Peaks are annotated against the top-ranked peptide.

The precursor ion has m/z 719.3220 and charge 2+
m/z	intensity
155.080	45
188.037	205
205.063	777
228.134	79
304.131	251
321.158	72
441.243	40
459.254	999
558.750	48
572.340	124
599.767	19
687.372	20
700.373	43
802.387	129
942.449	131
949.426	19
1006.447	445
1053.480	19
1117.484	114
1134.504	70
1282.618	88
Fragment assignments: internal PG = 155.08, b2 = 205.06, internal VQ = 228.13, b3 = 304.13, y5-H2O = 441.24, y5 = 459.25, y11-H2O(2+) = 558.75, y6 = 572.34, y8 = 802.39, y10-CH4SO = 942.45, y9 = 949.43, y10 = 1006.45, y11-NH3 = 1117.48, y11 = 1134.50
Putative peptide: GM(ox)VQGM(ox)DDLPGGTK - 99%
Modified residues: oxidation on M2 and oxidation on M6; Elemental formula: C57H96N16O23S2; Error: +1.3 ppm; Intensity explained: 88%; Bond coverage: 7 of 13; Neutral mass: 1436.629 Da

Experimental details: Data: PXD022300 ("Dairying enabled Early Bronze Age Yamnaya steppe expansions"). Sample details: organism: Homo sapiens; material: dental calculus (ancient). The digesting enzyme was trypsin. These spectra were measured on Q Exactive HF.